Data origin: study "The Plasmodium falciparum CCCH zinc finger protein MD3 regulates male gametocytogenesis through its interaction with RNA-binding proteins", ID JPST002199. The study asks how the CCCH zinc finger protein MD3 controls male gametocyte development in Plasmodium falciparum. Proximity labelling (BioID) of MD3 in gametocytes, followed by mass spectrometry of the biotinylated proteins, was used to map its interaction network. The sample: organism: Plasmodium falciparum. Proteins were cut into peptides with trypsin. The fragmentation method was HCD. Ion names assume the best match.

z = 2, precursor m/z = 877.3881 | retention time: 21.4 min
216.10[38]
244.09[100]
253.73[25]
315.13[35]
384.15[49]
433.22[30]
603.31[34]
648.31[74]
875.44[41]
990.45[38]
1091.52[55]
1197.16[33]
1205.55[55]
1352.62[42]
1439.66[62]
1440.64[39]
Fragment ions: 433.22 y4, 648.31 y6, 875.44 y8, 990.45 y9, 1091.52 y10, 1205.55 y11, 1352.62 y12, 1439.66 y13, 244.09 b2, 315.13 b3, 384.15 b4-H2O, 216.10 a2
Possible peptides:
#1 NEASFNTDNINTNSGR [0.99]
Modified residues: none | Error: -2.7 ppm | Explained intensity: 83% | Bonds covered: 9 of 15 | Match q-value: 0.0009 | Order taken from the database: N1-E2, N9-I10, N11-T12, N13-R16